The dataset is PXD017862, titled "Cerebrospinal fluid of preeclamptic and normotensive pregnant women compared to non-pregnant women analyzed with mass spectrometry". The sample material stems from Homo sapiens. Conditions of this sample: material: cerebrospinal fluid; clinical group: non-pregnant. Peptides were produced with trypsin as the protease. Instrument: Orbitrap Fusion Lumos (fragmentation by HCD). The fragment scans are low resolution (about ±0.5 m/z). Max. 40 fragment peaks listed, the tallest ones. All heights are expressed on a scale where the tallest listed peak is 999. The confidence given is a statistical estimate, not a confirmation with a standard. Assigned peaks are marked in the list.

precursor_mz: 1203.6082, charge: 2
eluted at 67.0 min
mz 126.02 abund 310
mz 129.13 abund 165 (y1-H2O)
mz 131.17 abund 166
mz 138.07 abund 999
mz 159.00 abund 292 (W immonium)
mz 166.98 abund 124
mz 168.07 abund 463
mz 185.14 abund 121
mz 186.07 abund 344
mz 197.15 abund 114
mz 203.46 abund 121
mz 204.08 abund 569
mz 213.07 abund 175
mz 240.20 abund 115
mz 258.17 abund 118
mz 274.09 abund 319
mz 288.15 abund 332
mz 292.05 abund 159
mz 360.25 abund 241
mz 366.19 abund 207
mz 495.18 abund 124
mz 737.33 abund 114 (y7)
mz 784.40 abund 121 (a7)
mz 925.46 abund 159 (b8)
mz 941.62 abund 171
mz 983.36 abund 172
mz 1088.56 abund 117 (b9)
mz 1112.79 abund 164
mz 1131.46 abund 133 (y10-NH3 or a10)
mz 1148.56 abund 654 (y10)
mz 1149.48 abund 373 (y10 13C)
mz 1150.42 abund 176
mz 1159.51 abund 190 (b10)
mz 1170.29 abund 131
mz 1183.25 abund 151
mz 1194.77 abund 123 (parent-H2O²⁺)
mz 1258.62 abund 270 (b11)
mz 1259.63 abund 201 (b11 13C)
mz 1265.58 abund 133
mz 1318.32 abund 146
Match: KAFCSFQIYAVPWQGTMTLSK (confidence 90%)
PTMs: none; Molecular formula: C112H168N26O29S2; Mass error: +4.4 ppm; Matched intensity: 31%; Bonds covered: 5 of 20; Taxon: Homo sapiens; Observed mass: 2405.202 Da